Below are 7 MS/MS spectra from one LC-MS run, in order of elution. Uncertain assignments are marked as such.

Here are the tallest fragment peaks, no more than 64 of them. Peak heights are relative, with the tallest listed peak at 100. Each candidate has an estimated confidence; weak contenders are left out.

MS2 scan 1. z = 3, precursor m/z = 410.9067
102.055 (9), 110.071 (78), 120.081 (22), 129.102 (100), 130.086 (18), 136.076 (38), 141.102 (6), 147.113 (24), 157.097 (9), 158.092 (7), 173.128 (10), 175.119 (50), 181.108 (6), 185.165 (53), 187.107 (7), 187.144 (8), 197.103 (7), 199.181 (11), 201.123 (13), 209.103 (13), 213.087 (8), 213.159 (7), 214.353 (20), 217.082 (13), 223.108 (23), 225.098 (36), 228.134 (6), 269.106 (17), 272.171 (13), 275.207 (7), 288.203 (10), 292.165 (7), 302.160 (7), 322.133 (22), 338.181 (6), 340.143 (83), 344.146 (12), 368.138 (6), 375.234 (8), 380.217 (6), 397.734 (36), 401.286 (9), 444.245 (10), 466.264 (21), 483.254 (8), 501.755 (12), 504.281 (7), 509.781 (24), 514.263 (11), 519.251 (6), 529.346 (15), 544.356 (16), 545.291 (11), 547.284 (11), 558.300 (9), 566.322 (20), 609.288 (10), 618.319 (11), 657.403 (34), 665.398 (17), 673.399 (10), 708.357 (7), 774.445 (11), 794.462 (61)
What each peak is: 175.119 is y1, 288.203 is y2, 401.286 is y3, 529.346 is y4, 657.403 is y5, 794.462 is y6, 397.734 is y6++, 466.264 is y7++, 509.781 is y8++, 566.322 is y9++, 213.159 is b2, 158.092 is y1-NH3, 185.165 is a2, 338.181 is int. LSH, 110.071 is imm H
Match: VLSHHQQLIR (confidence 0.99)
Modifications: none
Elemental formula: C54H91N19O14
Error: -0.8 ppm
Observed mass: 1229.698 Da

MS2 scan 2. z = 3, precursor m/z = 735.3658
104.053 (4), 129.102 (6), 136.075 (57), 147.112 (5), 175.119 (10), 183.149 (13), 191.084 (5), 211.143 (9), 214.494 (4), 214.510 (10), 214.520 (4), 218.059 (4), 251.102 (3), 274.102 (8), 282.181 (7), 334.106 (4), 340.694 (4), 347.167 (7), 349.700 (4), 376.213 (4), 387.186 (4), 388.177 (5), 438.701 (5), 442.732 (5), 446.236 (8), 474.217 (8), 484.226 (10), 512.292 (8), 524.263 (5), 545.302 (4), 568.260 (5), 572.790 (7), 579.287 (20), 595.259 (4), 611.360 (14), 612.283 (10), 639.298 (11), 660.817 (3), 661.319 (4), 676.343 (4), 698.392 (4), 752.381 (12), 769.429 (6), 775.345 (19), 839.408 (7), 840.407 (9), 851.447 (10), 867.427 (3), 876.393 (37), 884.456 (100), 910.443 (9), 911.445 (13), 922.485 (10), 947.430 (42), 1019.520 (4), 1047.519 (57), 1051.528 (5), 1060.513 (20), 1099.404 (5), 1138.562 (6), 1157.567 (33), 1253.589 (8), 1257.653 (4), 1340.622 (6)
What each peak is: -
Match: unassigned
Observed mass: 2203.076 Da

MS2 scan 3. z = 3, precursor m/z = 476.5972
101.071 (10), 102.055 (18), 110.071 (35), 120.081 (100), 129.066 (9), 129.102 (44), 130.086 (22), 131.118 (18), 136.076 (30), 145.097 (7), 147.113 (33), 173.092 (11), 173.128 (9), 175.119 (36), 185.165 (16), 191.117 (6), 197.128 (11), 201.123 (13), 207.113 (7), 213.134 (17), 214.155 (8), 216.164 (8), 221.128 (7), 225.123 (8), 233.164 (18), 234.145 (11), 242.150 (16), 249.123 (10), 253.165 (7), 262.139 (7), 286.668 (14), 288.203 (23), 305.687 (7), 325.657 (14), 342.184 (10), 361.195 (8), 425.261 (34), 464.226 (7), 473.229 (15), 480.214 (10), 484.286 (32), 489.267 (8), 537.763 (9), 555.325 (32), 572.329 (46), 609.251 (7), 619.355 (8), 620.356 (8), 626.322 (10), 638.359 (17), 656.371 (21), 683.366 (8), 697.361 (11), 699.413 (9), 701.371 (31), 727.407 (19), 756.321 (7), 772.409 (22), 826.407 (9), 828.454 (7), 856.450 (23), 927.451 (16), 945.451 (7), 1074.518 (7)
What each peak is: 175.119 is y1, 572.329 is y4, 286.668 is y4++, 701.371 is y5, 772.409 is y6, 656.371 is b6, 727.407 is b7, 856.450 is b8, 683.366 is y5-H2O, 342.184 is y5-H2O++, 638.359 is b6-H2O, 101.071 is a1, 699.413 is a7, 828.454 is a8, 102.055 is imm E, 110.071 is imm H, 120.081 is imm F
Match: QGKVKDAEHLFR (confidence 0.50)
Observed mass: 1426.770 Da

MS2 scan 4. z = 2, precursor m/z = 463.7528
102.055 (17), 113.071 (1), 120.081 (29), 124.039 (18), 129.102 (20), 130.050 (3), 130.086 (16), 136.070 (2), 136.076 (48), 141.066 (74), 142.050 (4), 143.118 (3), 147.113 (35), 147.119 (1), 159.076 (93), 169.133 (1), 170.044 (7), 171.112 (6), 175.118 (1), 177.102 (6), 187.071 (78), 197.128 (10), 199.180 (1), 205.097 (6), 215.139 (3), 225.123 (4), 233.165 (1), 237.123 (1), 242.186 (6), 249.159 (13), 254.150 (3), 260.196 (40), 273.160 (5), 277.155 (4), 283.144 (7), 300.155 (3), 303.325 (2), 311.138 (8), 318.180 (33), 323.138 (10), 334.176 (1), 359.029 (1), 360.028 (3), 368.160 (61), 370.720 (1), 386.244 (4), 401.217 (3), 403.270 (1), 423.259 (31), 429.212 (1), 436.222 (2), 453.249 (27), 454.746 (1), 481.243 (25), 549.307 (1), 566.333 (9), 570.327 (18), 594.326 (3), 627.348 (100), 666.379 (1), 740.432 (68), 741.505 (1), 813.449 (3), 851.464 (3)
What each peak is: 147.113 is y1, 260.196 is y2, 423.259 is y3, 570.327 is y4, 627.348 is y5, 740.432 is y6, 370.720 is y6++, 187.071 is b2, 300.155 is b3, 129.102 is y1-H2O, 130.086 is y1-NH3, 242.186 is y2-H2O, 277.155 is y4-NH3++, 851.464 is y7-H2O, 159.076 is a2, 454.746 is precursor-H2O++, 143.118 is int. LG-CO, 171.112 is int. LG, 177.102 is int. GF-CO, 205.097 is int. GF, 283.144 is int. FY-CO, 311.138 is int. FY, 318.180 is int. LGF, 368.160 is int. GFY, 481.243 is int. LGFY, 102.055 is imm E, 120.081 is imm F, 136.076 is imm Y
Match: GELGFYIK (confidence 0.95)
Modifications: none
Elemental formula: C45H67N9O12
Error: +0.1 ppm
Observed mass: 925.491 Da

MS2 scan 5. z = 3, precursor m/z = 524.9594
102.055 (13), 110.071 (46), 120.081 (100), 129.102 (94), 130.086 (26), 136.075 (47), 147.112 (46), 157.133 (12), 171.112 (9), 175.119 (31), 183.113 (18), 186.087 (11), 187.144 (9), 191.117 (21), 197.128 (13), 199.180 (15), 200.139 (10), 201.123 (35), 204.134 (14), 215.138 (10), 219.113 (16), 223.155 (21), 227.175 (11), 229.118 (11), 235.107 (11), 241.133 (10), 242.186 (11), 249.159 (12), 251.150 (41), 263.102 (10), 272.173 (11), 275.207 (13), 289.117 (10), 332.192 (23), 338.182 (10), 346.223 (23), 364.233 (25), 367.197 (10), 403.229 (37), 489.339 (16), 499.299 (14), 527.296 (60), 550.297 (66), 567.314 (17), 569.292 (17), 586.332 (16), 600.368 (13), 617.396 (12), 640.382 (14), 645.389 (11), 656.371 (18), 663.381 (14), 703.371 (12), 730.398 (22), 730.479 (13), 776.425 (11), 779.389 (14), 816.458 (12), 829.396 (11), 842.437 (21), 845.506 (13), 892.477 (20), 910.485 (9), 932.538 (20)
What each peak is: 147.112 is y1, 332.192 is y3, 403.229 is y4, 550.297 is y5, 663.381 is y6, 229.118 is b2, 910.485 is b8, 129.102 is y1-H2O, 130.086 is y1-NH3, 567.314 is b5-H2O, 779.389 is b7-H2O, 892.477 is b8-H2O, 102.055 is a1, 201.123 is a2, 120.081 is imm F
Match: EVIKDPDLIFAGQK (confidence 0.90)
Modifications: none
Elemental formula: C72H117N17O22
Error: +0.3 ppm
Observed mass: 1571.856 Da

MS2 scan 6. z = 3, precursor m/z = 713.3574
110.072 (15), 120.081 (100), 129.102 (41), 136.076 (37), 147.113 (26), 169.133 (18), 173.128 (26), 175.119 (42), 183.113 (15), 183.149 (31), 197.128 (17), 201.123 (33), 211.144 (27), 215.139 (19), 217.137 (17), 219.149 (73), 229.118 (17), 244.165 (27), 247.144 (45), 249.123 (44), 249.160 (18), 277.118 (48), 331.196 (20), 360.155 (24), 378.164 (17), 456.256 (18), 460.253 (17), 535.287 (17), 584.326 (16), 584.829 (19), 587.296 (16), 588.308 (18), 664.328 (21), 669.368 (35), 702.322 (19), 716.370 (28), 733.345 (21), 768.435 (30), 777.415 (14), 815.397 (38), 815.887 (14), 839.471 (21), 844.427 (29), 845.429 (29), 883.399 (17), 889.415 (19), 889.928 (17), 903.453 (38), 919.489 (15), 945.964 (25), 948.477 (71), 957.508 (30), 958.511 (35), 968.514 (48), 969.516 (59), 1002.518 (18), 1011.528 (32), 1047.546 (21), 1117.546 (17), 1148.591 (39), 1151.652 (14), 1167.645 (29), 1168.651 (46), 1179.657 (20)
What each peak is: -
Match: no confident match
Observed mass: 2137.050 Da
Several fragments fit a peptide of similar m/z: FETVGNIEGFSPK (2+, m/z 712.86): 147.113 is y1, 244.165 is y2, 277.118 is b2, 331.196 is y3, 378.164 is b3, 535.287 is y5, 664.328 is y6, 777.415 is y7, 948.477 is y9, 1047.546 is y10, 1148.591 is y11

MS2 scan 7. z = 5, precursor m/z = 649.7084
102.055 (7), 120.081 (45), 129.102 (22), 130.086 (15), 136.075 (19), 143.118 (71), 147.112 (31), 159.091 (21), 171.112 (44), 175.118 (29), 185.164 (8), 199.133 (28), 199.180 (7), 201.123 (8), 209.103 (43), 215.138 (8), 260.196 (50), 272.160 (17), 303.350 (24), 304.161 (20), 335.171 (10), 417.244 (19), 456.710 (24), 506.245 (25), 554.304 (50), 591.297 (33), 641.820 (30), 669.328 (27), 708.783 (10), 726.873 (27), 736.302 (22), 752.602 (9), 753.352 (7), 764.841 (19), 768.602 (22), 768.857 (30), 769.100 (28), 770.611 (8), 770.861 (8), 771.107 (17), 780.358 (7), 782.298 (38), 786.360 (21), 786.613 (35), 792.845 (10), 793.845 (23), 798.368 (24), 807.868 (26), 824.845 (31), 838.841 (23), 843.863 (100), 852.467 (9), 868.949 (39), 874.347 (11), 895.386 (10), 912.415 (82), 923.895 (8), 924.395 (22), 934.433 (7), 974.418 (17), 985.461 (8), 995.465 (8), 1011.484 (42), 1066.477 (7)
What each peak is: -
Match: no confident match
Observed mass: 3243.506 Da

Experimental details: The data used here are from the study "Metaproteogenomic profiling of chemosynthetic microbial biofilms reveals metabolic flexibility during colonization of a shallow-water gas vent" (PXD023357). The sample: organism: microbial mat metagenome (Epsilon- and Gammaproteobacteria); material: filamentous microbial biofilm; setting: shallow-water marine gas vent, about 3 m depth; extract: total protein, Laemmli buffer and urea, in-gel trypsin digest; method: label-free nanoLC-MS/MS, C18, Q Exactive HF, data-dependent acquisition. The proteins were cleaved with trypsin.